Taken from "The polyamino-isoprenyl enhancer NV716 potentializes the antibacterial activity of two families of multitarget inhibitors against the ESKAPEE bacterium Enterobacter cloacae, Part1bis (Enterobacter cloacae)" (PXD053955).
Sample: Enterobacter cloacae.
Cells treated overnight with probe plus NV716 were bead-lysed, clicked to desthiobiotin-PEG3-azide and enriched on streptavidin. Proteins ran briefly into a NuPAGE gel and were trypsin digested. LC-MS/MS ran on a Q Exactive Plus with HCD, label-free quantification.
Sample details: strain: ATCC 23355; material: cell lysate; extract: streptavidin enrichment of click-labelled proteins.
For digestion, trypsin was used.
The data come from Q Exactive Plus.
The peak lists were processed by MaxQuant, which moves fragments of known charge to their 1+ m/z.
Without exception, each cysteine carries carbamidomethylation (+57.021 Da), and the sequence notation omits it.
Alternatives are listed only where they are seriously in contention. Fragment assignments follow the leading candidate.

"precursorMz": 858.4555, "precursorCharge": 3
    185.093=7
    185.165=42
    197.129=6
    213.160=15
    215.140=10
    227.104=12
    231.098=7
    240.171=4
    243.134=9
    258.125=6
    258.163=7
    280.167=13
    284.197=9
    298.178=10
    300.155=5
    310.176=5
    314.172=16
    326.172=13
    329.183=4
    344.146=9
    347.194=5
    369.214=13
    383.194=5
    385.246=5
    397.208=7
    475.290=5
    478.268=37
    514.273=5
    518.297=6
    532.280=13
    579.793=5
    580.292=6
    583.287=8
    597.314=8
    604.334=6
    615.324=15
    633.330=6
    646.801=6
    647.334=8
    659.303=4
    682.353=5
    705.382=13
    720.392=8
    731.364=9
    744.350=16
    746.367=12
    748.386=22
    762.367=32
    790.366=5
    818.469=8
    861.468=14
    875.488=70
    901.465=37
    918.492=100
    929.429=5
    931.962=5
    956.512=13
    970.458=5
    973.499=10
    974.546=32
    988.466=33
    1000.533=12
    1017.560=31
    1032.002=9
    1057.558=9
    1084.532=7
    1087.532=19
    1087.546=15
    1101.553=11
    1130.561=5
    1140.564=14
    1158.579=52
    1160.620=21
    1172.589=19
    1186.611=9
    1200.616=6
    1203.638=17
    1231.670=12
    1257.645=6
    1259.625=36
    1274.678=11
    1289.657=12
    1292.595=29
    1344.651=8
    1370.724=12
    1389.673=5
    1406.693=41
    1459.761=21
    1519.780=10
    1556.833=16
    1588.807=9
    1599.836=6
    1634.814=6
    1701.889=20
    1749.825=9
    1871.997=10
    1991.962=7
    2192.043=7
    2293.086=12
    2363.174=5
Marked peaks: 347.194 y3 | 518.297 y4 | 647.334 y5 | 748.386 y6 | 861.468 y7 | 918.492 y8 | 1017.560 y9 | 1203.638 y10 | 1274.678 y11 | 1599.836 y14 | 213.160 b2 | 1200.616 b11 | 1370.724 b13 | 329.183 y3-H2O | 731.364 y6-NH3 | 901.465 y8-NH3 | 1000.533 y9-NH3 | 1186.611 y10-NH3 | 1257.645 y11-NH3 | 1172.589 y21-NH3++ | 956.512 b9-H2O | 185.165 a2 | 280.167 int. IPS-H2O | 298.178 int. IPS | 300.155 int. EVA | 326.172 int. PEV | 369.214 int. PSIA | 397.208 int. PEVA | 532.280 int. PSIAY | 583.287 int. PEVAW | 633.330 int. PSIAYT | 682.353 int. PEVAWV
Interpretation: VIPSIAYTEPEVAWVGLTEK[+43.0058]EAK
Confidence in the match: 0.90
Elemental formula: C118H185N27O37
Calculated mass: 2572.3425 Da
Cleavages seen: 12 of 22